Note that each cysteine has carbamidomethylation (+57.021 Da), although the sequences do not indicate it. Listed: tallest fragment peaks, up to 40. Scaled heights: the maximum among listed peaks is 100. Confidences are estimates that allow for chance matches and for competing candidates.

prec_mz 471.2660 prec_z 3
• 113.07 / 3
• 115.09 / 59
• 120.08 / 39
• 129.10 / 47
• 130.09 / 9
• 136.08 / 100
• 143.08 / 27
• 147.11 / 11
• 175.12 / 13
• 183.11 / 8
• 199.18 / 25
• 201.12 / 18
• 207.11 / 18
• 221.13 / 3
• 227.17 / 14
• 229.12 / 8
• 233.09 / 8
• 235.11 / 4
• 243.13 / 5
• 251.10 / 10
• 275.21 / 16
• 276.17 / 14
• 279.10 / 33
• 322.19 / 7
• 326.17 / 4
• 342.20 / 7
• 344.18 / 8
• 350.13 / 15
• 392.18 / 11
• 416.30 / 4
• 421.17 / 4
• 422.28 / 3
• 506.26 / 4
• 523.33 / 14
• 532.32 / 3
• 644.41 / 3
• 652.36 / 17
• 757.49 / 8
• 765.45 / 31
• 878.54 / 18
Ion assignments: 147.11 is y(1) +K; 275.21 is y(2) +K; 422.28 is y(3) +F; 523.33 is y(4) +T; 652.36 is y(5) +E; 765.45 is y(6) +L; 878.54 is y(7) +I; 143.08 is b(2) +AA; 421.17 is b(4) +YD; 129.10 is y(1)-H2O; 130.09 is y(1)-NH3; 115.09 is a(2); 199.18 is LI-CO internal; 201.12 is DL-CO internal; 207.11 is AY-CO internal; 227.17 is LI internal; 229.12 is DL internal; 235.11 is AY internal; 243.13 is LE internal; 251.10 is YD-CO internal; 276.17 is FK internal; 279.10 is YD internal; 326.17 is LET-H2O internal; 342.20 is DLI internal; 344.18 is LET internal; 350.13 is AYD internal; 392.18 is YDL internal; 506.26 is ETFK internal; 120.08 is F immonium; 136.08 is Y immonium
ID: AAYDLILETFKK
P(correct): 99%
Mods: none; Explained intensity: 91%; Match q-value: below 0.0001; Protein: GrpE protein homolog (PTTT1_LOCUS39085, A0A8J9X6S9); Protein positions: 31-42; Taxon: Phaeodactylum tricornutum; Neutral mass: 1410.776 Da; Residues the ladder does not order: Y3-D4

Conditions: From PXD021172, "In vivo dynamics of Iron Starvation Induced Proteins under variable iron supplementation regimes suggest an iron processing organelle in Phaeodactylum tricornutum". Sample: Phaeodactylum tricornutum. Recorded for this sample: material: cells. Protease for the digest: trypsin. The mass spectrometer used for acquisition was Q Exactive Plus.